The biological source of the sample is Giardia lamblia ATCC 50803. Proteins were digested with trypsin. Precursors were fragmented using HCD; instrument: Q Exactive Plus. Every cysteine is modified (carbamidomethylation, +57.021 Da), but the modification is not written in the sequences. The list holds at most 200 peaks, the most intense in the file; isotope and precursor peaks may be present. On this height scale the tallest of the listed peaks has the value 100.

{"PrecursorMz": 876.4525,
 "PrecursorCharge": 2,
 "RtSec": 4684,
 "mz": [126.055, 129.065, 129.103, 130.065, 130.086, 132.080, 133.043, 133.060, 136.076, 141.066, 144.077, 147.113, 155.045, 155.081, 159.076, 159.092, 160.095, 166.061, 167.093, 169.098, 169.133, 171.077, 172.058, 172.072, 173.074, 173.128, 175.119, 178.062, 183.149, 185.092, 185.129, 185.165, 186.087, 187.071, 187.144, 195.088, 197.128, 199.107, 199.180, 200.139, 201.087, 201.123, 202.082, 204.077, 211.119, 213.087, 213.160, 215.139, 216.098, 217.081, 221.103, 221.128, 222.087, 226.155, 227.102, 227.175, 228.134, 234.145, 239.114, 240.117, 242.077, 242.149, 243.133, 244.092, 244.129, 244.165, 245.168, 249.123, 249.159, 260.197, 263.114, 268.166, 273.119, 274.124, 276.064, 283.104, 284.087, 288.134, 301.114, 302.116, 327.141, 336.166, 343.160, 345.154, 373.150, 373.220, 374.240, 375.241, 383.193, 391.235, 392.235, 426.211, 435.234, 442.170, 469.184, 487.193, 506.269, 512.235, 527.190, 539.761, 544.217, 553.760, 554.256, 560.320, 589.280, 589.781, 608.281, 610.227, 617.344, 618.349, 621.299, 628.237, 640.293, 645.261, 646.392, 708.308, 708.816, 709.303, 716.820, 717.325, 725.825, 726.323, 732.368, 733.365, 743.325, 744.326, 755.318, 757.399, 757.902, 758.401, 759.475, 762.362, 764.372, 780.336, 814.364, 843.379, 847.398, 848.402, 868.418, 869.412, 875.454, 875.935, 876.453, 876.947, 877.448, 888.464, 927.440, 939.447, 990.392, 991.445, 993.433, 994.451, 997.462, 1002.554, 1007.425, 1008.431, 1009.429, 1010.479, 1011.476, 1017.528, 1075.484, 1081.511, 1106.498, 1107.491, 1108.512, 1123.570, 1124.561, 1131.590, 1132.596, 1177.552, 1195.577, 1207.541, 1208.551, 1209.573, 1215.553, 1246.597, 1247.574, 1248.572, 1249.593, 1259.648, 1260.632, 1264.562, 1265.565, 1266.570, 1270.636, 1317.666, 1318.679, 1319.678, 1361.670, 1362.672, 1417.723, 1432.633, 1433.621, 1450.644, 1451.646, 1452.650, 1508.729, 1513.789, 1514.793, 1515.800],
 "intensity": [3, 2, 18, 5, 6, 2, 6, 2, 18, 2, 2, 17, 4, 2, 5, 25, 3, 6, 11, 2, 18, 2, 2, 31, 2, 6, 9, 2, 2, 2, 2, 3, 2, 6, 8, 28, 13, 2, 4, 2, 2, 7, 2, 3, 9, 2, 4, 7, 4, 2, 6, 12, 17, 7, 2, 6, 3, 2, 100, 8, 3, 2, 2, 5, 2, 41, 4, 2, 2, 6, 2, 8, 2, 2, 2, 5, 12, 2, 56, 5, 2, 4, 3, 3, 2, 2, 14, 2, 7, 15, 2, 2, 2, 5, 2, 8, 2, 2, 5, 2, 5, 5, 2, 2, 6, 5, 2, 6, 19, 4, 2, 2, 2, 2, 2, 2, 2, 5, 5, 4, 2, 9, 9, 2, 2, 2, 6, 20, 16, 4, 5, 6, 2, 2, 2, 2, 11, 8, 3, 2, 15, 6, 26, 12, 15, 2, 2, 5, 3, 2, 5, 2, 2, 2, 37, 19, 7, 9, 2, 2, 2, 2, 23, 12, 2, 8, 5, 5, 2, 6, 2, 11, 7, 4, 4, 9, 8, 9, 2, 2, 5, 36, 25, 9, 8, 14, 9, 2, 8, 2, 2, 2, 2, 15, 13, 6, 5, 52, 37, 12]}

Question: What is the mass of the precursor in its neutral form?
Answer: Applying (m/z − 1.00728) × 2 yields 1750.890 Da.

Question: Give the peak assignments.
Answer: 129.103 [y1-H2O+] | 130.086 [y1-NH3+] | 147.113 [y1+] | 211.119 [a2+] | 221.103 [b2-H2O+] | 226.155 [y2-H2O+] | 239.114 [b2+] | 240.117 [b2+ isotope] | 244.165 [y2+] | 245.168 [y2+ isotope] | 268.166 [PVA internal] | 336.166 [b3+] | 373.220 [y3-H2O+] | 383.193 [PVAD internal] | 391.235 [y3+] | 392.235 [y3+ isotope] | 435.234 [b4+] | 506.269 [b5+] | 512.235 [PVADE internal] | 553.760 [b10++] | 554.256 [b10++ isotope] | 589.280 [b11++] | 589.781 [b11++ isotope] | 621.299 [b6+] | 640.293 [PVADEQ internal] | 646.392 [y6+] | 757.399 [y14++] | 757.902 [y14++ isotope] | 758.401 [y14++ 2nd isotope] | 759.475 [y7+] | 876.453 [precursor++] | 993.433 [b9+] | 1002.554 [y9+] | 1106.498 [b10+] | 1131.590 [y10+] | 1132.596 [y10+ isotope] | 1177.552 [b11+] | 1248.572 [b12+] | 1317.666 [y12+] | 1318.679 [y12+ isotope] | 1319.678 [y12+ 2nd isotope] | 1361.670 [b13+] | 1362.672 [b13+ isotope] | 1508.729 [b14+] | 1513.789 [y14+] | 1514.793 [y14+ isotope] | 1515.800 [y14+ 2nd isotope]

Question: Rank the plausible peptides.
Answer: THPVADEQDIAALFPK
Probability correct: 0.99
Could also be: none in contention

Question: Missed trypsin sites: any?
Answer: Zero.

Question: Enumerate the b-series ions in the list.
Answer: b2, b3, b4, b5, b6, b9, b10, b11, b12, b13 and b14.

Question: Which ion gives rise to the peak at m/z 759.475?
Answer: The ion at m/z 759.475 is y7+, corresponding to the last 7 residues (IAALFPK), charge 1+.